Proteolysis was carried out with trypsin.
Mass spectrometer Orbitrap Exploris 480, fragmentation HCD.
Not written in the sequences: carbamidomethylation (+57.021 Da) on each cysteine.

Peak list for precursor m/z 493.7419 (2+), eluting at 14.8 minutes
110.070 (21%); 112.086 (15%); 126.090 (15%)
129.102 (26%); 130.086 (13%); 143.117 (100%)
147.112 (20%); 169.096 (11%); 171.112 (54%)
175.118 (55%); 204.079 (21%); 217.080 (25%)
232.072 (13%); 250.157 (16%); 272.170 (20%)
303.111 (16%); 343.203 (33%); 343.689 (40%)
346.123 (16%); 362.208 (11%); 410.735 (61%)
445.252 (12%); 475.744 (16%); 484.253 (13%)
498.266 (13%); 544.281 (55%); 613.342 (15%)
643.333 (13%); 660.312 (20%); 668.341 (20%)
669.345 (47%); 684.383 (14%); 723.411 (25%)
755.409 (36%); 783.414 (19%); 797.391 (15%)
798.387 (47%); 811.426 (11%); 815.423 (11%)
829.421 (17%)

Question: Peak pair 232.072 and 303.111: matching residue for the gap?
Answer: The observed gap, 71.039, agrees with the residue mass of alanine (A), 71.037.

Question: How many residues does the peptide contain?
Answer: It contains 10 residues.

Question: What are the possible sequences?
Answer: CAAAAAQAPR (0.99)

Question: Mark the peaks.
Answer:
mz,ion
175.118,y1
272.170,y2
343.203,y3
613.342,y6
684.383,y7
755.409,y8
232.072,b2
303.111,b3
204.079,a2
112.086,R-17 immonium

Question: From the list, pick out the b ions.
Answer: b2 and b3.